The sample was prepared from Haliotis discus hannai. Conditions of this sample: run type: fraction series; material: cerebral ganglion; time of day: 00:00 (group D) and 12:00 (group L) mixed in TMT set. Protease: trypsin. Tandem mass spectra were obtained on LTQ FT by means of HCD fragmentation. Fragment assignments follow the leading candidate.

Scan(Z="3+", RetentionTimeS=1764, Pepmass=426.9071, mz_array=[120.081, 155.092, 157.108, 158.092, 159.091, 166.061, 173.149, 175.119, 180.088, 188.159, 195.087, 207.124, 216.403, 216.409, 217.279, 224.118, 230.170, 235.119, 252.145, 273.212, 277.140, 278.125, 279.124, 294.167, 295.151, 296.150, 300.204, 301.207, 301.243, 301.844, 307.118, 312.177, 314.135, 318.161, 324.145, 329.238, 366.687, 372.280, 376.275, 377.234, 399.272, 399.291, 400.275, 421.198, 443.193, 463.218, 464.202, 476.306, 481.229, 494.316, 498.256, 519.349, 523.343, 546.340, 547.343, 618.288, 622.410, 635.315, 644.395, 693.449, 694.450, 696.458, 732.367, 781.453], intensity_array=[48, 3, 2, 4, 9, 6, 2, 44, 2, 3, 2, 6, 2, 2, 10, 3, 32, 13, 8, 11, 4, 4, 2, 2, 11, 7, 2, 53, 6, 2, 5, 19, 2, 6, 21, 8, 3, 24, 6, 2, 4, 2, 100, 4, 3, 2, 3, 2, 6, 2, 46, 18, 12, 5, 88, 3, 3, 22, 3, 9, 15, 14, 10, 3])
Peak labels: 175.119 y1, 312.177 y2, 498.256 y3, 635.315 y4, 318.161 y4++, 732.367 y5, 366.687 y5++, 301.207 b1, 400.275 b2, 547.343 b3, 644.395 b4, 781.453 b5, 157.108 y1-H2O, 158.092 y1-NH3, 294.167 y2-H2O, 295.151 y2-NH3, 481.229 y3-NH3, 618.288 y4-NH3, 273.212 a1, 372.280 a2, 519.349 a3, 207.124 internal-PH-CO, 235.119 internal-PH, 296.150 internal-HW-CO, 324.145 internal-HW, 421.198 internal-PHW, 120.081 immonium F, 159.091 immonium W, 230.170 tag ion
Sequence: (tmt)-AVFPHWHR
Est. probability: 0.99
Chemical formula: C59[13C]4H88N17[15N]O11
Monoisotopic mass: 1277.6984 Da
Mass error: +0.8 ppm
Matched intensity: 79%
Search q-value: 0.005
Measured neutral mass: 1277.699 Da
Order not fixed by the main ion series: none